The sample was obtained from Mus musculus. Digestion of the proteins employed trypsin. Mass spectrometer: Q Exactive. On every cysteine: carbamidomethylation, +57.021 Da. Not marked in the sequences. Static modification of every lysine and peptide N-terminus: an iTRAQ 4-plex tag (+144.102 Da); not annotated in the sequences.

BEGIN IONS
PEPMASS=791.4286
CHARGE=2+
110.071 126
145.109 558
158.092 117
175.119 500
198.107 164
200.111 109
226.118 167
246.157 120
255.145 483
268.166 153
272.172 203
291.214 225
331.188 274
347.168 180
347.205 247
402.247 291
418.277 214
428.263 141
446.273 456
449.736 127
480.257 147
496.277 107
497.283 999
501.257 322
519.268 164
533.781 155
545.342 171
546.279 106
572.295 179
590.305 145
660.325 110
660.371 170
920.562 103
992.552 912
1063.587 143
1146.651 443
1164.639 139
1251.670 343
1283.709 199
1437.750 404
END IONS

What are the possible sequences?
WSTAPGLVEPQPR (secure, 99%)

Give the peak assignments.
- y4+, 497.283
- y9+, 992.552
- whole tag, 145.109
- y1+, 175.119
- y2-NH3+, 255.145
- y12+, 1251.670
- b3-H2O+, 501.257
- b1+, 331.188
- y2+, 272.172
- b4-H2O+, 572.295
- int PQ, 226.118
- b3+, 519.268
- int PGL, 268.166
- y4-NH3+, 480.257
- b4+, 590.305
- y10+, 1063.587
- y11+, 1164.639
- y1-NH3+, 158.092
- int PGLVE, 496.277

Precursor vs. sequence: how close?
Error in ppm: -0.4 (calculated m/z 791.4289).